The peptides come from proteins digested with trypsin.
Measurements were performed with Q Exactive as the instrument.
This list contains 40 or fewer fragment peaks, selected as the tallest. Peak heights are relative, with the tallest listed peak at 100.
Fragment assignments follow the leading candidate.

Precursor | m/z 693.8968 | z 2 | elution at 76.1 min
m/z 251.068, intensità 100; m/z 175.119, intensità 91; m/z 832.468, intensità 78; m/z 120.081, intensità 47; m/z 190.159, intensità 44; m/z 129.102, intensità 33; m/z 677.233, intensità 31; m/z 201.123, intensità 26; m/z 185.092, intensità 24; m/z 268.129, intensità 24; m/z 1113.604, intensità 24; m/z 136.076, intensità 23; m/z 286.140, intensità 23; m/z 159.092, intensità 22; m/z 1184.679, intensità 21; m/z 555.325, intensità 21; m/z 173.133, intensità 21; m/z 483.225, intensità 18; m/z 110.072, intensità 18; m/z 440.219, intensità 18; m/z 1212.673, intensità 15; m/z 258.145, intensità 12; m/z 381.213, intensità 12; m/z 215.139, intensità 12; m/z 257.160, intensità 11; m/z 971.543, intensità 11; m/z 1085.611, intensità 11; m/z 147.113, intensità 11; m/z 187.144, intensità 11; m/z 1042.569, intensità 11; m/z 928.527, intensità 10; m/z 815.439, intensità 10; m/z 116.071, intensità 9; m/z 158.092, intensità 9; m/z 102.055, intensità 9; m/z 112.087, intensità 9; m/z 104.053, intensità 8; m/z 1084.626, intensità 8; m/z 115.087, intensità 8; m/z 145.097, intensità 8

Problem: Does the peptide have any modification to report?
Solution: Yes, modified as follows: acetylation on the N-terminus.

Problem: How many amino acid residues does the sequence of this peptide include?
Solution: 12 amino acid residues.

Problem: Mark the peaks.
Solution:
| m/z | ion |
|---|---|
| 175.119 | y(1) |
| 832.468 | y(7) |
| 185.092 | b(2) |
| 286.140 | b(3) |
| 555.325 | b(5) |
| 815.439 | b(7) |
| 928.527 | b(8) |
| 1042.569 | b(9) |
| 1113.604 | b(10) |
| 1212.673 | b(11) |
| 158.092 | y(1)-NH3 |
| 257.160 | y(2)-NH3 |
| 971.543 | y(8)-NH3 |
| 1084.626 | y(9)-NH3 |
| 268.129 | b(3)-H2O |
| 381.213 | b(4)-H2O |
| 258.145 | a(3) |
| 1085.611 | a(10) |
| 1184.679 | a(11) |
| 187.144 | int(TL-CO) |
| 215.139 | int(TL) |
| 112.087 | imm R-NH3 |
| 136.076 | imm Y |

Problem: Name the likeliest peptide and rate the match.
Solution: {"[Acetyl]-AATLRPYLNAVR": "99%"}